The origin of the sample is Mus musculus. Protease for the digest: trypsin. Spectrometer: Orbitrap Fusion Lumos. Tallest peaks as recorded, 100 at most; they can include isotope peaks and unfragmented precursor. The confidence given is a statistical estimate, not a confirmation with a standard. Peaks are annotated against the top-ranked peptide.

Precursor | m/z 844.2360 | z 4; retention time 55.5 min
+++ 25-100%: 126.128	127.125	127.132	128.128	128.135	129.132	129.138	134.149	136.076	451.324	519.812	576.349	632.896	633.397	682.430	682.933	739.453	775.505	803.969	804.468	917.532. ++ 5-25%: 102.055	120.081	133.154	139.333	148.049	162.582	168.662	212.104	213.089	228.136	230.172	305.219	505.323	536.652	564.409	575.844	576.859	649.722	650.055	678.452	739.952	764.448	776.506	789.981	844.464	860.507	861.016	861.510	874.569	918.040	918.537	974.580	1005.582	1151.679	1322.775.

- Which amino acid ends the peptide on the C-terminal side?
  K = lysine.

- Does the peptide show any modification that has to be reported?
  Yes. Modification(s): a TMTpro tag on the N-terminus, a TMTpro tag on K2 and a TMTpro tag on K22.

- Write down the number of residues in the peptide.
  The peptide is 22 residues long.

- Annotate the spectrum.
  451.324 y1
564.409 y2
678.452 y3
775.505 y4
1005.582 y6
519.812 b4^2
1151.679 b5
576.349 b5^2
632.896 b6^2
682.430 b7^2
739.453 b8^2
803.969 b9^2
860.507 b10^2
917.532 b11^2
212.104 internal PN
228.136 internal IN
102.055 E immonium
136.076 Y immonium
305.219 intact tag
126.128 tag reporter
127.125 tag reporter
127.132 tag reporter
128.128 tag reporter
128.135 tag reporter
129.132 tag reporter
129.138 tag reporter
133.154 tag reporter
134.149 tag reporter
633.397 b6^2 M+1
682.933 b7^2 M+1
739.952 b8^2 M+1
776.506 y4 M+1
804.468 b9^2 M+1
861.016 b10^2 M+1
918.040 b11^2 M+1
918.537 b11^2 M+2

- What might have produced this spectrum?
  [TMTpro]-DK[TMTpro]ADLLVNEINLYASTETPNLK[TMTpro] (99%)

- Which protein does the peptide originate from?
  CBY1-interacting BAR domain-containing protein 1 (Cibar1, Q8BP22), residues 46 to 67.

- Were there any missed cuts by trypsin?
  1, after K2.